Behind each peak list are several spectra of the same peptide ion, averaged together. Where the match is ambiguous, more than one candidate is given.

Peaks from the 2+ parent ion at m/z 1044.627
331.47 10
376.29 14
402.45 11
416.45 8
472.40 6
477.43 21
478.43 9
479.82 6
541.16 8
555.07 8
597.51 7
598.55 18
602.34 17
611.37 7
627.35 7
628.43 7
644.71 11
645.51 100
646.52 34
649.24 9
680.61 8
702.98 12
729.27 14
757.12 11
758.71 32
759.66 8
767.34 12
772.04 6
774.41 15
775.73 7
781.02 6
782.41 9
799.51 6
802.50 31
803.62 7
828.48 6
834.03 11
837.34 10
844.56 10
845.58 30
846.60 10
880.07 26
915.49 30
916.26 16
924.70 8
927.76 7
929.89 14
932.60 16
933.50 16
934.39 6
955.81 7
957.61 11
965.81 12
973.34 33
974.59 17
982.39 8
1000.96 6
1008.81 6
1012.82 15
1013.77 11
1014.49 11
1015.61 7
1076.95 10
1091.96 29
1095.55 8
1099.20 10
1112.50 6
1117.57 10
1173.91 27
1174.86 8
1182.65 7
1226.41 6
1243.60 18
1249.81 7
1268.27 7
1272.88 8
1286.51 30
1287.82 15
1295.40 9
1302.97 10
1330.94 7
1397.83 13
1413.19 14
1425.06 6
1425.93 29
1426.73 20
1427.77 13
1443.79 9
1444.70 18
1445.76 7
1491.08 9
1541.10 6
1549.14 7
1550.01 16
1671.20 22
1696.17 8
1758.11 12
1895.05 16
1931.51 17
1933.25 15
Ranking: {"[TMT6plex]-TPLGGFLGALSSLPATK[TMT6plex]": "99%"}
PTMs: a TMT 6/10/11-plex tag on the N-terminus and a TMT 6/10/11-plex tag on K17
Share of listed intensity explained: 39%
Bond coverage: 11 of 16
Residues the ladder does not order: P2-G4, G5-F6, G8-L10
Fragment annotation:
331.47 → b1+
376.29 → y1+
477.43 → y2+
478.43 → y2+ 13C
598.55 → b4+
628.43 → y4-NH3+
645.51 → y4+
646.52 → y4+ 13C
758.71 → y5+
759.66 → y5+ 13C
774.41 → a6+ or y14++
802.50 → b6+
803.62 → b6+ 13C
828.48 → y6-NH3+
845.58 → y6+
846.60 → y6+ 13C
915.49 → b7+ or y7-NH3+
932.60 → y7+
1173.91 → y10+
1174.86 → y10+ 13C
1243.60 → b11+
1330.94 → b12+
1425.93 → b13-H2O+
1443.79 → b13+
1491.08 → y13+
1541.10 → b14+
1758.11 → y16+

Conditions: Sample origin: Zea mays. MS/MS fragmentation: CID. MS2 resolution: low (0.5 m/z tolerance).